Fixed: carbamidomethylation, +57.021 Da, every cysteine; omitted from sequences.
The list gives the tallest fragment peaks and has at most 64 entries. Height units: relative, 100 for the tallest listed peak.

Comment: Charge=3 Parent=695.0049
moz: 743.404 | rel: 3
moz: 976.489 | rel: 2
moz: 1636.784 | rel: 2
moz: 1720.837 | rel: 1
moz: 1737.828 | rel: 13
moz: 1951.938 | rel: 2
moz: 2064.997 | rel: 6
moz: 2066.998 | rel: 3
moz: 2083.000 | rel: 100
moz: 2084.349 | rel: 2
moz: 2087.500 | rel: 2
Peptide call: MK[+86.0368]TATDEAYKDPSNLQGK
Reliability: 0.40
Observed mass: 2081.993 Da
Annotation:
- y7, 743.404
- y15, 1636.784
- y16 +T, 1737.828
- y17 +K[+86.0368], 1951.938
- y17^2+, 976.489
- precursor, 2083.000

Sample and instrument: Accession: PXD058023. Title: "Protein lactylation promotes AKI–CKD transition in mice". The sample is from Mus musculus. Enzyme: trypsin. Tandem mass spectra were obtained on timsTOF Pro. Multiply charged fragments may be listed at their singly charged m/z, since the data were charge-deconvoluted.